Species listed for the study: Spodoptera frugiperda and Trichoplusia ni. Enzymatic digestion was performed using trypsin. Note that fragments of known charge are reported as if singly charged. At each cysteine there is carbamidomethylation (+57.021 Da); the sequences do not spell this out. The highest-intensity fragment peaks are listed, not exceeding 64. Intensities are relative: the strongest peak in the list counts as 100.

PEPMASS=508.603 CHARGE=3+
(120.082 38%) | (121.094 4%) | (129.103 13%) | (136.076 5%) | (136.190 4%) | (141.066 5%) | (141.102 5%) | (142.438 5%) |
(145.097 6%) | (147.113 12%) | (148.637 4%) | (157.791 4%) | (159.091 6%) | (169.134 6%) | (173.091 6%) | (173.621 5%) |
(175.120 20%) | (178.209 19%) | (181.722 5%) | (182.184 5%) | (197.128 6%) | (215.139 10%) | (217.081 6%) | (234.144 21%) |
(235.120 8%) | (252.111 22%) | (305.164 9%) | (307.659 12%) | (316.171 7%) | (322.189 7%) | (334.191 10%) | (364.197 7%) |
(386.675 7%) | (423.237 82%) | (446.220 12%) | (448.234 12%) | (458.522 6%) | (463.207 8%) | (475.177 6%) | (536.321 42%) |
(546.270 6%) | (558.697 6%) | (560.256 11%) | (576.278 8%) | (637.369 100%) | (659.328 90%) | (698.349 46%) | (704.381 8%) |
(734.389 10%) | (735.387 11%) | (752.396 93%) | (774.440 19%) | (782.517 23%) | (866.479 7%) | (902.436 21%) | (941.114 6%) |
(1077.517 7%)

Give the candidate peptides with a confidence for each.
VPHNPNIDTLTFR
Probability correct: 0.99
Next best: nothing close

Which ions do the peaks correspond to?
y5 637.369 | y6 752.396 | b6 659.328 | y3 423.237 | y4 536.321 | F immonium 120.082 | int. HN 252.111 | y1 175.120 | b4 448.234 | int. PHNPN 560.256 | y6-H2O 734.389 | b3 334.191 | int. TL 215.139 | y2-NH3 305.164 | int. PH 235.120 | int. HNPN 463.207 | y2 322.189 | int. DT 217.081 | a2 169.134 | b2 197.128

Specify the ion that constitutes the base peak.
The signal at m/z 637.369 corresponds to y5, namely the last 5 residues (TLTFR), charge 1+.

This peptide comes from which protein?
Uncharacterized protein LOC113503520 (LOC113503520, A0A7E5WKN4, Trichoplusia ni), residues 202 to 214.

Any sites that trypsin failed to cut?
None.

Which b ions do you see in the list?
b2, b3, b4 and b6.